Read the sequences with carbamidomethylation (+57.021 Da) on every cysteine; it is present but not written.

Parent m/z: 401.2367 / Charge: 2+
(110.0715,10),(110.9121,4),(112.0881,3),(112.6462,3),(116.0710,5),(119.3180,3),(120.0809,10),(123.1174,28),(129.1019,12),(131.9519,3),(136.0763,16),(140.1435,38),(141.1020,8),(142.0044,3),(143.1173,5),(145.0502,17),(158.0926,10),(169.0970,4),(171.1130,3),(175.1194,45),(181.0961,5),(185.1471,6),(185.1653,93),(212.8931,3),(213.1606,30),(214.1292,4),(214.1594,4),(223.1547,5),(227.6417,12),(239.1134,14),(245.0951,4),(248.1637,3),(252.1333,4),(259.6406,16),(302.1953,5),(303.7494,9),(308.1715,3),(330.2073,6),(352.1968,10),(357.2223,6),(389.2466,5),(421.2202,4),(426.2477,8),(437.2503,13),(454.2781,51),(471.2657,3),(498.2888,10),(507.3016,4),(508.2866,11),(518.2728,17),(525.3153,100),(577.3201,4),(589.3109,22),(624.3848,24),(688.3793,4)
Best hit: LVAPM(ox)VR
Confidence in the match: 99%
Alternatives: none
Modified residues: oxidation on M5 | Formula: C35H64N10O9S | Calculated monoisotopic mass: 800.4578 Da | Intensity explained: 58% | Bonds covered: 5 of 6 | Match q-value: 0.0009 | Measured neutral mass: 800.459 Da | Order taken from the database: M5-V6
Fragment assignments:
(110.0715,10) unassigned,(110.9121,4) unassigned,(112.0881,3) imm(R-NH3),(112.6462,3) unassigned,(116.0710,5) unassigned,(119.3180,3) unassigned,(120.0809,10) unassigned,(123.1174,28) unassigned,(129.1019,12) unassigned,(131.9519,3) unassigned,(136.0763,16) unassigned,(140.1435,38) unassigned,(141.1020,8) unassigned,(142.0044,3) unassigned,(143.1173,5) unassigned,(145.0502,17) unassigned,(158.0926,10) y1-NH3,(169.0970,4) unassigned,(171.1130,3) unassigned,(175.1194,45) y1,(181.0961,5) unassigned,(185.1471,6) unassigned,(185.1653,93) a2,(212.8931,3) unassigned,(213.1606,30) b2,(214.1292,4) unassigned,(214.1594,4) unassigned,(223.1547,5) unassigned,(227.6417,12) y4-CH4SO^2,(239.1134,14) unassigned,(245.0951,4) unassigned,(248.1637,3) unassigned,(252.1333,4) unassigned,(259.6406,16) y4^2,(302.1953,5) unassigned,(303.7494,9) unassigned,(308.1715,3) unassigned,(330.2073,6) unassigned,(352.1968,10) unassigned,(357.2223,6) y3-CH4SO,(389.2466,5) unassigned,(421.2202,4) y3,(426.2477,8) unassigned,(437.2503,13) unassigned,(454.2781,51) y4-CH4SO,(471.2657,3) unassigned,(498.2888,10) unassigned,(507.3016,4) unassigned,(508.2866,11) unassigned,(518.2728,17) y4,(525.3153,100) y5-CH4SO,(577.3201,4) unassigned,(589.3109,22) y5,(624.3848,24) y6-CH4SO,(688.3793,4) y6

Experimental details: Origin (species): Drosophila melanogaster. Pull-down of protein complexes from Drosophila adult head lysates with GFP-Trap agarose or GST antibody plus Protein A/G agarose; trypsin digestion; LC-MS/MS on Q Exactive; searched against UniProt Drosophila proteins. Experimental condition: extract: affinity pull-down. Digestion protease: trypsin. Measured on Q Exactive (HCD).